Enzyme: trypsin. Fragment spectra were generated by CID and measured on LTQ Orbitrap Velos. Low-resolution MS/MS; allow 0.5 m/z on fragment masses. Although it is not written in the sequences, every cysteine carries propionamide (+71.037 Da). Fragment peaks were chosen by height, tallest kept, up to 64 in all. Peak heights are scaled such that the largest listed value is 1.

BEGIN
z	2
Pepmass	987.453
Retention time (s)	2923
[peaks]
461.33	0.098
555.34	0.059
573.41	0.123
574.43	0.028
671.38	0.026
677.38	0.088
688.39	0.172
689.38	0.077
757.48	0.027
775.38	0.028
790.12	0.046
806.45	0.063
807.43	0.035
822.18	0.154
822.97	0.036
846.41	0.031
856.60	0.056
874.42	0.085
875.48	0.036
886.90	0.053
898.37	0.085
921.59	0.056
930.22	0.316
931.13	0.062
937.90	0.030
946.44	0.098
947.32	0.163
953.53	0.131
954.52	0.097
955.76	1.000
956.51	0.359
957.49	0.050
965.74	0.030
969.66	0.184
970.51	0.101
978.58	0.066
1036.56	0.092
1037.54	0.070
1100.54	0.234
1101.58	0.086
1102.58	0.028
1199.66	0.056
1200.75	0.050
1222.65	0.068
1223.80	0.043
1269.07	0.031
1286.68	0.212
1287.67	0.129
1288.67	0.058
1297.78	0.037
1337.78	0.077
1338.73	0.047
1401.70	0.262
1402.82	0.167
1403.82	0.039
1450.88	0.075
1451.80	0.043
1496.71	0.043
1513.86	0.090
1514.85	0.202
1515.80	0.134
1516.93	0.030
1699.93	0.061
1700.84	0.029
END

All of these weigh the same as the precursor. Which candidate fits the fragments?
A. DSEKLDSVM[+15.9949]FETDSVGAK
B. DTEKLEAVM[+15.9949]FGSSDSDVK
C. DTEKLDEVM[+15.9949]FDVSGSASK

The answer is A. Counting the matched b and y ions gives 20 for A, 3 for B and 1 for C.

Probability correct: 99%
Explained peaks:
mz,ion
461.33,y5
555.34,b5-H2O
573.41,b5
574.43,b5 isotope
671.38,b6-NH3
677.38,y7
688.39,b6
689.38,b6 isotope
775.38,b7
806.45,y8
807.43,y8 isotope
822.18,y15^2+
846.41,a8
856.60,b8-H2O
874.42,b8
875.48,b8 isotope
930.22,y17^2+
953.53,y9
954.52,y9 isotope
978.58,prec-H2O^2+
1100.54,y10
1101.58,y10 isotope
1199.66,y11
1200.75,y11 isotope
1286.68,y12
1287.67,y12 isotope
1297.78,b11
1401.70,y13
1402.82,y13 isotope
1513.86,b13
1514.85,y14
1515.80,y14 isotope
1699.93,b15
1700.84,b15 isotope